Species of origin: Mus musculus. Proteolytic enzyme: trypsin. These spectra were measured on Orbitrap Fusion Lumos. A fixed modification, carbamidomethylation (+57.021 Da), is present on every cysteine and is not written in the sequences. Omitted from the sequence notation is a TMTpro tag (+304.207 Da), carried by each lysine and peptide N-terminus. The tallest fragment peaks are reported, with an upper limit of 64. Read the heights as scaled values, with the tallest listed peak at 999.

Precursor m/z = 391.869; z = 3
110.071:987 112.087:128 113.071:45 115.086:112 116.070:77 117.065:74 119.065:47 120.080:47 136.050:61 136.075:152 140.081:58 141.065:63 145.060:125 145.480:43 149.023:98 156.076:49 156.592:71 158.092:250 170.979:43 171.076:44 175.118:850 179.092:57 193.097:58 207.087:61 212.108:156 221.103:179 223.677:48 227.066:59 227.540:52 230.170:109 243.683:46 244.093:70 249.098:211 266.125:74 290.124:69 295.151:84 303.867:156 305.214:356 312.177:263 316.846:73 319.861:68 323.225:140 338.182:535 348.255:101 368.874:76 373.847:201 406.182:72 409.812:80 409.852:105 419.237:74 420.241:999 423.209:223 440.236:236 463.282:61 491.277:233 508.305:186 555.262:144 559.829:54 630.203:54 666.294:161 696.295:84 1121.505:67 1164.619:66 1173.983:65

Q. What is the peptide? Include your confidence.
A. DAQDQHR (prob. 99%)

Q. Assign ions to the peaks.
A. 110.071 = H immonium; 112.087 = R-NH3 immonium; 156.592 = y2++; 158.092 = y1-NH3+; 175.118 = y1+; 212.108 = y3-NH3++; 244.093 = int(QD); 266.125 = int(QH); 295.151 = y2-NH3+; 305.214 = cleaved tag; 312.177 = y2+; 420.241 = b1+; 423.209 = y3-NH3+; 440.236 = y3+; 463.282 = a2+; 491.277 = b2+; 555.262 = y4+; 666.294 = y5-NH3+

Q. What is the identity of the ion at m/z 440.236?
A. The peak at m/z 440.236 belongs to y3+, i.e. the last 3 residues (QHR), charge 1+.

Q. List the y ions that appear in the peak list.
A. y1, y2, y3 and y4.

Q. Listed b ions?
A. b1 and b2.

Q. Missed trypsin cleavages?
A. No.